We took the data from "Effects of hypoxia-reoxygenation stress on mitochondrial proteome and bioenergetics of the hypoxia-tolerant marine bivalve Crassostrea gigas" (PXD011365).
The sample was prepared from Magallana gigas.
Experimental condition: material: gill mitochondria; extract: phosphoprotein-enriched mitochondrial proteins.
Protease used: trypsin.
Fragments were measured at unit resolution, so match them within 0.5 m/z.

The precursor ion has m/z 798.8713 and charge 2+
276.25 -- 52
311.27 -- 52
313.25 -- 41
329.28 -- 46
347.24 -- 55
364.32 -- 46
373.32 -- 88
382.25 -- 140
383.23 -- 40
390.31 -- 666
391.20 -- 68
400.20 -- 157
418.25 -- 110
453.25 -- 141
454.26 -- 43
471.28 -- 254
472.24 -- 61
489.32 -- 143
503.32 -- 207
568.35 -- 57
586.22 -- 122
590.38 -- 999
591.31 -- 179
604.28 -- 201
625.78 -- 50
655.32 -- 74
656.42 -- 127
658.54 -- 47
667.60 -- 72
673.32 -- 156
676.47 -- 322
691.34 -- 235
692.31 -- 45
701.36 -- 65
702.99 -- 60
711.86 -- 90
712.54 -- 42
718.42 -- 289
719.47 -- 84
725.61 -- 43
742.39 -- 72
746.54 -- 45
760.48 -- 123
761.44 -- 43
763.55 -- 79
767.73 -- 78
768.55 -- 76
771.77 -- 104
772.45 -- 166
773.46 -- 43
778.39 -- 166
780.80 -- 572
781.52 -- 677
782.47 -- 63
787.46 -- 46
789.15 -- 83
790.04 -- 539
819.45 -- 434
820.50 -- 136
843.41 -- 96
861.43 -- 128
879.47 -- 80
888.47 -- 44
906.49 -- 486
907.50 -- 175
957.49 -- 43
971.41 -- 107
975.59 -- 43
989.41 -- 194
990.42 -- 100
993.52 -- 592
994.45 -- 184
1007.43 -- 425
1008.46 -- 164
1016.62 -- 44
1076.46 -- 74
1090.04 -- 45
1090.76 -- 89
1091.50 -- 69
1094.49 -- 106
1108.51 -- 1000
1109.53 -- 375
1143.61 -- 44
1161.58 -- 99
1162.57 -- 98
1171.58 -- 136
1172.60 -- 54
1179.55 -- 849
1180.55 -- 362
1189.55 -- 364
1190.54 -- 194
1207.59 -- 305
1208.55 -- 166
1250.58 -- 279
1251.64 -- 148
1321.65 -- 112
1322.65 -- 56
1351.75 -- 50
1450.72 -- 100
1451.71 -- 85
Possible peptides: {"SSATAADSSTQSINEK": "99%"}
Mods: none; Formula: C62H105N19O30; Monoisotopic mass: 1595.7275 Da; Mass error: +0.4 ppm; Matched intensity: 74%; Measured neutral mass: 1595.728 Da
Ion assignments:
1108.51 → y10
590.38 → y5
1179.55 → y11
390.31 → y3
993.52 → y9
790.04 → precursor-18^2
906.49 → y8
819.45 → y7
1007.43 → b11
1109.53 → y10+i
1189.55 → b13-18
1180.55 → y11+i
676.47 → y13^2
1207.59 → b13
718.42 → y6
1250.58 → y12
471.28 → b6-18
691.34 → b8
503.32 → y4
604.28 → b7
989.41 → b11-18
994.45 → y9+i
591.31 → y5+i
907.50 → y8+i
778.39 → b9
1208.55 → b13+i
1008.46 → b11+i
400.20 → b5-18
673.32 → b8-18
1251.64 → y12+i
489.32 → b6
820.50 → y7+i
861.43 → b10-18
586.22 → b7-18
1321.65 → b14
418.25 → b5
1094.49 → b12
1450.72 → b15
1161.58 → y11-18
711.86 → y14^2
1451.71 → b15+i
719.47 → y6+i
879.47 → b10
1076.46 → b12-18
1091.50 → y10-17
391.20 → y3+i
701.36 → y6-17
1322.65 → b14+i
347.24 → b4
276.25 → y2
625.78 → y12^2
1351.75 → y13
329.28 → b4-18
692.31 → b8+i
888.47 → y8-18
975.59 → y9-18